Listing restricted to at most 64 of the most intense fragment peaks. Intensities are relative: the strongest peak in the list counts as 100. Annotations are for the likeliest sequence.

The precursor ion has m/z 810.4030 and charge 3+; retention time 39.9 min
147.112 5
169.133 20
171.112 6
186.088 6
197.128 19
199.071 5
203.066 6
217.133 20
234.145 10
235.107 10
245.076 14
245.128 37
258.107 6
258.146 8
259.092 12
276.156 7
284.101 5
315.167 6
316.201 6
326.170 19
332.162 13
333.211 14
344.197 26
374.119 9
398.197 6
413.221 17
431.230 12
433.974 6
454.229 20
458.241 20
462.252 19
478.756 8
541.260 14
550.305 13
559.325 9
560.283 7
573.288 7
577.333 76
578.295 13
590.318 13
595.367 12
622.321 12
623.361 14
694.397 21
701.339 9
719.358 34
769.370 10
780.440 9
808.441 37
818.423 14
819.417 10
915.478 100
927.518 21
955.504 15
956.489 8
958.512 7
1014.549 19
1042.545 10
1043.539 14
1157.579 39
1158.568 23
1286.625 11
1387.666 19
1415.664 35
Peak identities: 147.112 y1 | 276.156 y2 | 462.252 y4 | 590.318 y5 | 719.358 y6 | 818.423 y7 | 915.478 y8 | 458.241 y8^2 | 1014.549 y9 | 1387.666 y12 | 413.221 b4 | 623.361 b6 | 694.397 b7 | 808.441 b8 | 955.504 b9 | 1042.545 b10 | 1157.579 b11 | 1286.625 b12 | 1415.664 b13 | 258.146 y2-H2O | 573.288 y5-NH3 | 701.339 y6-H2O | 595.367 a6 | 927.518 a9 | 169.133 internal-VP-CO | 186.088 internal-AN | 197.128 internal-VP | 203.066 internal-SD | 235.107 internal-FS | 245.076 internal-DE | 258.107 internal-EQ | 259.092 internal-EE | 315.167 internal-QSV | 326.170 internal-EVP | 374.119 internal-DEE | 454.229 internal-PVEQ | 541.260 internal-PVEQS
Peptide candidates:
* AANRPIANFSDEEVPVEQSVEK - confident, 99%
Calculated monoisotopic mass: 2428.1870 Da | Precursor mass error: +0.1 ppm | Bonds covered: 16 of 21 | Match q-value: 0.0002 | Precursor neutral mass: 2428.187 Da | Residues the ladder does not order: A1-R4, P5-I6, S19-V20

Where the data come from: The specimen is from Madurella mycetomatis. Recorded for this sample: strain: MM55; material: mycelia; treatment: iron limitation; time: 7 days; medium: iron-deplete yeast nitrogen base with glucose and glutamine, pH 6.5; extract: SDS lysate, FASP tryptic digest. Proteolysis: trypsin. Fragment spectra were generated by HCD and measured on Q Exactive.